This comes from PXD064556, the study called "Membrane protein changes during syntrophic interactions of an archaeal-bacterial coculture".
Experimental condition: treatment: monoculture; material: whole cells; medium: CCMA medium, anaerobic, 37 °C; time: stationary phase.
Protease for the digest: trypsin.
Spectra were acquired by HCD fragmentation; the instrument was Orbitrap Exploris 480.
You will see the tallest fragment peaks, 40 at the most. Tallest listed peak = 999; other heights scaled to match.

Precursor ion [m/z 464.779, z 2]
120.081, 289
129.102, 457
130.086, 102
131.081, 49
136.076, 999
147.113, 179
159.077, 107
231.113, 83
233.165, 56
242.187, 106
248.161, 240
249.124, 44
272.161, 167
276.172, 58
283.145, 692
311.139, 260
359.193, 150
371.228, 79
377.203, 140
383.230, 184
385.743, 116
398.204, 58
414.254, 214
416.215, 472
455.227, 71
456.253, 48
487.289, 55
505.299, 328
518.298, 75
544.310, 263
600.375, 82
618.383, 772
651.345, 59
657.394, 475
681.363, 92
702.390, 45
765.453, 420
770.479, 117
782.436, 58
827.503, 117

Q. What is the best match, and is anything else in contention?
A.
1. TGIIKPGDK, 99%

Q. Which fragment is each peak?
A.
y1-H2O	129.10
y1-NH3	130.09
a2	131.08
y1	147.11
b2	159.08
b3	272.16
y7^2+	385.74
y4-H2O	398.20
y8^2+	414.25
y4	416.22
y5	544.31
y6	657.39
y7	770.48
b8	782.44
y8	827.50

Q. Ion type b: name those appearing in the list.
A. b2, b3 and b8.